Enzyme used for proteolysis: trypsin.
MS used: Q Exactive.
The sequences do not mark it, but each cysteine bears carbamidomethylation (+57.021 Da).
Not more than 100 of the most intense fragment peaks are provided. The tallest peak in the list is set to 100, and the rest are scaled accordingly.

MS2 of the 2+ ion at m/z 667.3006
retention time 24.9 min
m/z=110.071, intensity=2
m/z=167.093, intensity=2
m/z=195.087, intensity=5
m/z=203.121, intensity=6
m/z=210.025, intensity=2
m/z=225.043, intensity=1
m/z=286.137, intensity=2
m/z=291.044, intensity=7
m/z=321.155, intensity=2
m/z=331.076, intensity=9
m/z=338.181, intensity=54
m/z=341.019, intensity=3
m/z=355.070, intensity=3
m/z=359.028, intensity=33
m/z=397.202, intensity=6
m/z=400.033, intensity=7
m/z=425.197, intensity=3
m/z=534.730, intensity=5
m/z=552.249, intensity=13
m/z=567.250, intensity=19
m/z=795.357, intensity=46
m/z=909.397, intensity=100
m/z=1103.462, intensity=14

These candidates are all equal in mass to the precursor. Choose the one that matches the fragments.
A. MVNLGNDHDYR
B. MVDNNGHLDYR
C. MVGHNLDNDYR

C (MVGHNLDNDYR). Count of matched b and y ions: 2 for A, 2 for B and 6 for C.

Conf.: almost certain
Fragment assignments:
immonium H 110.071
int GH-CO 167.093
int GH 195.087
a2 203.121
y2-NH3 321.155
y2 338.181
a4 397.202
b4 425.197
y9(2+) 552.249
y4 567.250
y6 795.357
y7 909.397